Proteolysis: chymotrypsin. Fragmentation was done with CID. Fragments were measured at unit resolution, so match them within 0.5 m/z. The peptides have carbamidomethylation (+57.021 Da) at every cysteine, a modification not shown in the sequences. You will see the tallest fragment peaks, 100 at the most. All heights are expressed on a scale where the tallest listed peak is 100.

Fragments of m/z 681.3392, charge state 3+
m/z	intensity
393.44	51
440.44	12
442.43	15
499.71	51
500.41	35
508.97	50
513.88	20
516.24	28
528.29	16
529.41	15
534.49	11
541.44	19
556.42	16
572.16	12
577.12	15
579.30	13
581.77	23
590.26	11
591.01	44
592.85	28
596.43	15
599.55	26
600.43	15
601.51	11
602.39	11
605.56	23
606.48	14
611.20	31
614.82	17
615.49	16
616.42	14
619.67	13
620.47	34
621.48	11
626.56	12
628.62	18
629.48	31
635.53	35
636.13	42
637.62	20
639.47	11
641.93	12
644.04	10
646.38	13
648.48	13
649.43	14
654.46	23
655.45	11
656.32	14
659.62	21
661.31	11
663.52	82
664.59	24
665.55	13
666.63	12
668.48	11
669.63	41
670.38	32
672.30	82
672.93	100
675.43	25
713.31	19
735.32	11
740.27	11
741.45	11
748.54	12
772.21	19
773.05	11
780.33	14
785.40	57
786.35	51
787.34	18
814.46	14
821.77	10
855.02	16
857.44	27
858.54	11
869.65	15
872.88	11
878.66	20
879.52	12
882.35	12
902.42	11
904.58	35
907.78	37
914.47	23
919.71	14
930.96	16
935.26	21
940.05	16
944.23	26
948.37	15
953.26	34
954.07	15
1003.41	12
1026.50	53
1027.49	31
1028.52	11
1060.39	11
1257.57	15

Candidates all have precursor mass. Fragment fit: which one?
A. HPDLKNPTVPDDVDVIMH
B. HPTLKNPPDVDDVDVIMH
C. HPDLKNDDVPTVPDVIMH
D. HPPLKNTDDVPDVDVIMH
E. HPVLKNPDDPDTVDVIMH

Choice E (HPVLKNPDDPDTVDVIMH). Matching b and y ions: 12 for A, 12 for B, 12 for C, 10 for D and 18 for E.

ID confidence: 99%
Peak identities: 1026.50 = y9, 508.97 = b9 2+, 904.58 = y16 2+, 953.26 = y17 2+, 1027.49 = y9 isotope, 944.23 = b17 2+ or y17-H2O 2+, 513.88 = y9 2+, 878.66 = b16 2+, 713.31 = y6, 614.82 = b11 2+, 855.02 = y15 2+, 814.46 = y7